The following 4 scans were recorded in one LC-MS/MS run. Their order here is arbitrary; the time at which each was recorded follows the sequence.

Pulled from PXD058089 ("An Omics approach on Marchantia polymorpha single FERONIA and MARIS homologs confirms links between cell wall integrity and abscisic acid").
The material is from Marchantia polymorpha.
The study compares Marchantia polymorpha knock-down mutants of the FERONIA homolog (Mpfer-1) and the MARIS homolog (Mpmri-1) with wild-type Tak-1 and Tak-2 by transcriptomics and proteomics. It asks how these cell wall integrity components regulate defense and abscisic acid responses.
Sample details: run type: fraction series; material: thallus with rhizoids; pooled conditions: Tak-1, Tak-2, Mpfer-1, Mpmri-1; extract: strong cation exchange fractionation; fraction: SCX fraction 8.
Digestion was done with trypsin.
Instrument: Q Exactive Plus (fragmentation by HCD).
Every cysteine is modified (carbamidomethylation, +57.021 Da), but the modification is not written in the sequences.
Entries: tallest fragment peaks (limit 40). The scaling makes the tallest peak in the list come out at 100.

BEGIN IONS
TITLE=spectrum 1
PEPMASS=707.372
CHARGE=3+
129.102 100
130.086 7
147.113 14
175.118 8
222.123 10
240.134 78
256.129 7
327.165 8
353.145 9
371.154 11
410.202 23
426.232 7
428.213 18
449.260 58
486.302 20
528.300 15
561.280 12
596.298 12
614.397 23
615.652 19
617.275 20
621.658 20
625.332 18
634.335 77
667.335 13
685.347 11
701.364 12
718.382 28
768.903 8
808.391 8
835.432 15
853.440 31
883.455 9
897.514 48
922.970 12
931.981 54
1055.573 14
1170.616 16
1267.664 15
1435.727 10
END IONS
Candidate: EKPGTATPAPN[Deamidated]GTPADKPNKK
Posterior probability: 99%
Next best: -
Fragment assignments: 147.11 [y1] | 486.30 [y4] | 614.40 [y5] | 897.51 [y8] | 449.26 [y8^2] | 1055.57 [y10] | 528.30 [y10^2] | 1170.62 [y11] | 1267.66 [y12] | 634.34 [y12^2] | 718.38 [y14^2] | 768.90 [y15^2] | 883.46 [y18^2] | 931.98 [y19^2] | 621.66 [y19^3] | 685.35 [b7] | 853.44 [b9] | 129.10 [y1-18] | 130.09 [y1-17] | 625.33 [y12-18^2] | 922.97 [y19-18^2] | 240.13 [b2-18] | 667.34 [b7-18] | 835.43 [b9-18] | 701.36 [precursor-18^3] | 256.13 [int PGT] | 327.17 [int PGTA] | 371.15 [int PN[Deamidated]GT] | 428.21 [int PGTAT]
Eluted at 17.9 min

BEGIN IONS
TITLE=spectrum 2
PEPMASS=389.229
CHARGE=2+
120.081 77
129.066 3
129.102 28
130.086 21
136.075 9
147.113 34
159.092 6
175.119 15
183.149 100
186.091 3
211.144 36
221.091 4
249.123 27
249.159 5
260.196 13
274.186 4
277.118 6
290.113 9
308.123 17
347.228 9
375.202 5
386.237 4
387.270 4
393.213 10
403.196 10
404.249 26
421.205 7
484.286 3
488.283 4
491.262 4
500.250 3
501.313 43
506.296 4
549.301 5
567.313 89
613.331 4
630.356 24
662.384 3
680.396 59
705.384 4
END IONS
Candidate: PLYGSLK
Posterior probability: 99%
Next best: -
Fragment assignments: 147.11 [y1] | 260.20 [y2] | 347.23 [y3] | 404.25 [y4] | 567.31 [y5] | 680.40 [y6] | 211.14 [b2] | 129.10 [y1-18] | 130.09 [y1-17] | 386.24 [y4-18] | 549.30 [y5-18] | 662.38 [y6-18] | 500.25 [b5-18] | 613.33 [b6-18] | 183.15 [a2] | 221.09 [int YG] | 290.11 [int YGS-18] | 308.12 [int YGS] | 421.21 [int LYGS] | 136.08 [imm Y]
Eluted at 39.8 min

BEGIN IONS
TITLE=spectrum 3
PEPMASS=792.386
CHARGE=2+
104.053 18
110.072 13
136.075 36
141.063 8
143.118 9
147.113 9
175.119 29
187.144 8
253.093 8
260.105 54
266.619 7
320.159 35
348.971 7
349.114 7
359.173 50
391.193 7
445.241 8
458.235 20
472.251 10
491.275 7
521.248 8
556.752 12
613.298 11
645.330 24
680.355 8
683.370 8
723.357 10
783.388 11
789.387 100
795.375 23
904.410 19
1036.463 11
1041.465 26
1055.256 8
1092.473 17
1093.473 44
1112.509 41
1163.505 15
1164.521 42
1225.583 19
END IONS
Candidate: MQVIAHDPYAPADR
Posterior probability: 99%
Next best: -
Fragment assignments: 175.12 [y1] | 458.24 [y4] | 789.39 [y7] | 904.41 [y8] | 1041.47 [y9] | 521.25 [y9^2] | 1112.51 [y10] | 556.75 [y10^2] | 1225.58 [y11] | 613.30 [y11^2] | 260.11 [b2] | 359.17 [b3] | 472.25 [b4] | 680.36 [b6] | 795.38 [b7] | 783.39 [precursor-18^2] | 253.09 [int HD] | 104.05 [imm M] | 110.07 [imm H] | 136.08 [imm Y]
Eluted at 51.9 min

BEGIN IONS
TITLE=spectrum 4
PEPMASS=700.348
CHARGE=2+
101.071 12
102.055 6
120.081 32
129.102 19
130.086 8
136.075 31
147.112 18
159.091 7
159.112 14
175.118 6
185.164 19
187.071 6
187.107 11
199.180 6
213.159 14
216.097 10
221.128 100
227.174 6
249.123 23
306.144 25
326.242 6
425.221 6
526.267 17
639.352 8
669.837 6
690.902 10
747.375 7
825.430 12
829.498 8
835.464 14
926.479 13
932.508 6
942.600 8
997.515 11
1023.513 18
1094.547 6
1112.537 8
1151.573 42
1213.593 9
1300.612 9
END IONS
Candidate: VSTDATWITFMK
Posterior probability: 99%
Next best: -
Fragment assignments: 147.11 [y1] | 425.22 [y3] | 526.27 [y4] | 639.35 [y5] | 825.43 [y6] | 926.48 [y7] | 997.52 [y8] | 1112.54 [y9] | 1213.59 [y10] | 1300.61 [y11] | 187.11 [b2] | 129.10 [y1-18] | 130.09 [y1-17] | 159.11 [a2] | 120.08 [imm F] | 159.09 [imm W]
Eluted at 85.2 min